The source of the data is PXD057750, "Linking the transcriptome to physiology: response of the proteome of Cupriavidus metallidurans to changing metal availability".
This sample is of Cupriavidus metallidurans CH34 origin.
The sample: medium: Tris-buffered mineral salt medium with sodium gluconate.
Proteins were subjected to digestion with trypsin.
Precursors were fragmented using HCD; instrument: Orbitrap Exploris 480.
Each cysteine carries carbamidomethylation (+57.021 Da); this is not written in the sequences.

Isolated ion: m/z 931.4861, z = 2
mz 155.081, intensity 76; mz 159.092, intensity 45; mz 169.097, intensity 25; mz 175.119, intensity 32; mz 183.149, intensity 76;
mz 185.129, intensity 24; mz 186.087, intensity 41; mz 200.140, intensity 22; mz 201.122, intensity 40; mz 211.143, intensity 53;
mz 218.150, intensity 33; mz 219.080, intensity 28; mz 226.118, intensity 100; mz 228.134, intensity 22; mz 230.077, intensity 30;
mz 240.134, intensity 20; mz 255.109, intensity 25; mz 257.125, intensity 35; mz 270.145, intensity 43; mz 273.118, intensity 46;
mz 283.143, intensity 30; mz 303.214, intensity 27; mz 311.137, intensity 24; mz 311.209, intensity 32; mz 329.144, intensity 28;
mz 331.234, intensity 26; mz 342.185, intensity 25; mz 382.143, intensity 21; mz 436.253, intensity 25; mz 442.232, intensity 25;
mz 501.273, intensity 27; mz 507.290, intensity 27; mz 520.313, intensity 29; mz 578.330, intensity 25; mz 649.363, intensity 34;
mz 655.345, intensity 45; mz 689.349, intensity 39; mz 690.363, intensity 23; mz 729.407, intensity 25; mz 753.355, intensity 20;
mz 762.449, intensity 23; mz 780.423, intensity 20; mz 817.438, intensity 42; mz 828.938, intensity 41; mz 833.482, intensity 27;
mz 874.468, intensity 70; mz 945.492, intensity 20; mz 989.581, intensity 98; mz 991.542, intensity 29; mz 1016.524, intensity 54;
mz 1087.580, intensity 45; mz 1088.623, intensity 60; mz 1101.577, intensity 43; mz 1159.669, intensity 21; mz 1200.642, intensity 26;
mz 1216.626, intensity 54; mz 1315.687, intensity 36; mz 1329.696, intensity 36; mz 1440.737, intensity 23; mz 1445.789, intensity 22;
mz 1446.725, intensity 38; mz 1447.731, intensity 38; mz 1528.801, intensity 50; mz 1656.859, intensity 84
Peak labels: {"y2-H2O": 200.140, "y2-NH3": 201.122, "y2": 218.150, "b3-H2O": 270.145, "y4": 436.253, "y5": 507.290, "y6": 578.330, "y7": 649.363, "y8": 762.449, "y9": 833.482, "y11": 989.581, "y13": 1159.669, "y16": 1445.789}
Ranked matches:
* SSLEGNDAVGVALAAAFAAK (confidence 99%)
Mass error: -0.3 ppm; Explained intensity: 19%; Backbone bonds with an ion: 10 of 19; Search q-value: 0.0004; Protein match: Alkyl hydroperoxide reductase AhpD (ahpD, Q1LLZ6); Protein positions: 29-48; Organism: Cupriavidus metallidurans; Observed mass: 1860.958 Da
Likely also present: GSQFYLAM[Oxidation]YWAQELAAQKGDADLAK/3 at m/z 931.12, with b3 273.118, y3 331.234, y7 689.349, y8 817.438, y9 945.492, y13 1329.696, y15 1528.801